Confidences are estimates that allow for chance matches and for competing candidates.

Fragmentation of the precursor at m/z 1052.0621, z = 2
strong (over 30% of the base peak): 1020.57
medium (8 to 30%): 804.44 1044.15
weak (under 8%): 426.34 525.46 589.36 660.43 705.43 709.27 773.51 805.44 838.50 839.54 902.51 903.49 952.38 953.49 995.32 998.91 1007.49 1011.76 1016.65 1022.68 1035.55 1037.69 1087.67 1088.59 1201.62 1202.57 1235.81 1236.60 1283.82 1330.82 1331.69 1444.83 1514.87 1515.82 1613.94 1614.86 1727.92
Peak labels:
ion	m/z
y6	705.43
y7	804.44
y10	1087.67
y11	1201.62
y12	1330.82
b3	589.36
b4	660.43
b5	773.51
b7	1016.65
y7 isotope	805.44
y10 isotope	1088.59
y11 isotope	1202.57
y12 isotope	1331.69
Plausible peptides:
- (tmt)-M(ox)IVAIENPADVC(cam)IVSAR | 99%
Mods: a TMT 6/10/11-plex tag on the N-terminus, oxidation on M1 and carbamidomethylation on C12; Molecular formula: C87[13C]4H156N23[15N]O28S2; Monoisotopic mass: 2102.1067 Da; Explained intensity: 20%; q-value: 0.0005; Protein: Small ribosomal subunit protein uS2 (PAPYR_6278, A0ABQ8UFG5); Position in protein: 375-391; Residues the ladder does not order: M1-V3, P8-D10, C12-R17

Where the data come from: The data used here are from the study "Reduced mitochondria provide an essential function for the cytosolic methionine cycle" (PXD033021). organism=Paratrimastix pyriformis. Sample details: material: cells; tmt channels: differential centrifugation subcellular fractions (LOPIT). The protease used was trypsin. Fragment spectra were generated by CID and measured on Orbitrap Fusion. MS2 resolution: low (0.5 m/z tolerance).